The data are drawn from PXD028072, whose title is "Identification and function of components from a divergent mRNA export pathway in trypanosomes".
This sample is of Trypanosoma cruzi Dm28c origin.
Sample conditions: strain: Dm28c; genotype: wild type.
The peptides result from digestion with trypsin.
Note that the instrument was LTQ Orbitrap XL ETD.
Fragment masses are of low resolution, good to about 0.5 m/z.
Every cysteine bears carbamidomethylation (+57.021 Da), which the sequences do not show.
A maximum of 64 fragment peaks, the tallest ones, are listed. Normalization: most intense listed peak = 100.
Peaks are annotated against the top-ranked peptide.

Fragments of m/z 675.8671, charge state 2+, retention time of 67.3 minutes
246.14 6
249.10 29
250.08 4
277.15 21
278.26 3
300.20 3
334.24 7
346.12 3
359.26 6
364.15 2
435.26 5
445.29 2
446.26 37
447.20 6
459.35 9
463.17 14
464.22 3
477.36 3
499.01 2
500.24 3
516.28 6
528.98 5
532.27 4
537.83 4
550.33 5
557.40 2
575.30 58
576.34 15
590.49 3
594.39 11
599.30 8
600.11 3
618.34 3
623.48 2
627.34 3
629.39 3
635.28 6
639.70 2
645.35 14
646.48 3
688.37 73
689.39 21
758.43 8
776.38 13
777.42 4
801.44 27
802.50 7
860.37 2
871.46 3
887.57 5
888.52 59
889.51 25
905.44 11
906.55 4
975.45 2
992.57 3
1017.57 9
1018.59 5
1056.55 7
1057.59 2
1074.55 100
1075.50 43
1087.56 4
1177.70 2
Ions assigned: 1074.55 = y10 | 688.37 = y6 | 888.52 = y8 | 575.30 = y5 | 1075.50 = y10 M+1 | 446.26 = y4 | 249.10 = a2 | 801.44 = y7 | 889.51 = y8 M+1 | 689.39 = y6 M+1 | 277.15 = b2 | 576.34 = y5 M+1 | 463.17 = b4 | 645.35 = b6-H2O | 776.38 = b7 | 594.39 = y11++ | 905.44 = b8 | 1017.57 = y9 | 758.43 = b7-H2O | 802.50 = y7 M+1 | 1056.55 = y10-H2O | 334.24 = b3 | 359.26 = y3 | 246.14 = y2 | 635.28 = a6 | 447.20 = y4 M+1 | 550.33 = b5 | 1018.59 = y9 M+1 | 435.26 = a4 | 1087.56 = b10-H2O | 906.55 = b8 M+1 | 532.27 = b5-H2O | 777.42 = b7 M+1 | 537.83 = y10++ | 464.22 = b4 M+1 | 646.48 = b6-H2O M+1 | 992.57 = b9 | 871.46 = y8-NH3
Candidate: YLGESLLESLAR
Estimated confidence: secure
Calculated monoisotopic mass: 1349.7191 Da; Precursor error: +0.4 ppm; Explained intensity: 88%; Neutral mass: 1349.720 Da